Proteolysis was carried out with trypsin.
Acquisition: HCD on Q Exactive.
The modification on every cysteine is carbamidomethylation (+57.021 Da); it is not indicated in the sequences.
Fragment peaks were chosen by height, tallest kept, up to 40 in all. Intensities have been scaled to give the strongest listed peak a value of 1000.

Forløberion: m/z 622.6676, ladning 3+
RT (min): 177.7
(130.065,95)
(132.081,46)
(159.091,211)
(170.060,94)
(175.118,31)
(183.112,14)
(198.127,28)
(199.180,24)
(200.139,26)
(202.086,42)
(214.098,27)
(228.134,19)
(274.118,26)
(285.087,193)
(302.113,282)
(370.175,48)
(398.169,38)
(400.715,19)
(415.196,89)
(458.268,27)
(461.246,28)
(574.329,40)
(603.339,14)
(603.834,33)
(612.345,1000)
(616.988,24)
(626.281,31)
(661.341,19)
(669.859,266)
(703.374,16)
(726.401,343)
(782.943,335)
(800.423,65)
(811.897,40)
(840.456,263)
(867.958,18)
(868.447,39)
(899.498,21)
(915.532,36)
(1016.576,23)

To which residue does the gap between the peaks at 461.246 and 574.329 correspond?
The gap is 113.083, which matches leucine or isoleucine (L/I), residue mass 113.084.

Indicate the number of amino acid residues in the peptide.
It contains 16 residues.

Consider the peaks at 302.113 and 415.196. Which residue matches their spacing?
The step is 113.083; leucine or isoleucine (L/I) has residue mass 113.084 and matches it.

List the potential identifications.
#1 WDIIDPARVPEIASQR	99%

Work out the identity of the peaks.
159.091 = W immonium, 175.118 = y(1), 274.118 = a(2), 302.113 = b(2), 400.715 = y(7) 2+, 415.196 = b(3), 461.246 = y(4), 574.329 = y(5), 603.339 = y(11)-H2O 2+, 603.834 = y(11)-NH3 2+, 612.345 = y(11) 2+, 616.988 = precursor-NH3 3+, 661.341 = y(12)-NH3 2+, 669.859 = y(12) 2+, 703.374 = y(6), 726.401 = y(13) 2+, 782.943 = y(14) 2+, 800.423 = y(7), 840.456 = y(15) 2+, 899.498 = y(8)

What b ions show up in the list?
b2 and b3.